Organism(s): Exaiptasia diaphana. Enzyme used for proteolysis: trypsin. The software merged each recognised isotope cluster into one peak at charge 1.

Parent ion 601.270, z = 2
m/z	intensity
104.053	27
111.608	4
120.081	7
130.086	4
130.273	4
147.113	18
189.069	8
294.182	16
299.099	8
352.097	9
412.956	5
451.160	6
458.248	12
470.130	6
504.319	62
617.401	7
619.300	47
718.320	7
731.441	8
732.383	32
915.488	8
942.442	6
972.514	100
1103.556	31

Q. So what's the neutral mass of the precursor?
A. The value is 1200.525 Da, the product of (m/z − 1.00728) and 2.

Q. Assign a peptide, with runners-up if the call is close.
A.
1) MGS[Phospho]DNLPLFK (0.99)

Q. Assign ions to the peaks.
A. y1 147.113, y2 294.182, y4 504.319, y5 617.401, y6 731.441, b2 189.069, y1-NH3 130.086, y8-H3PO4 915.488, y8-H3PO4++ 458.248, y9-H3PO4 972.514, immonium M 104.053, immonium F 120.081

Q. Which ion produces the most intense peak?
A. m/z 972.514 is y9-H3PO4: the last 9 residues (GSDNLPLFK), charge 1+ after loss of phosphoric acid.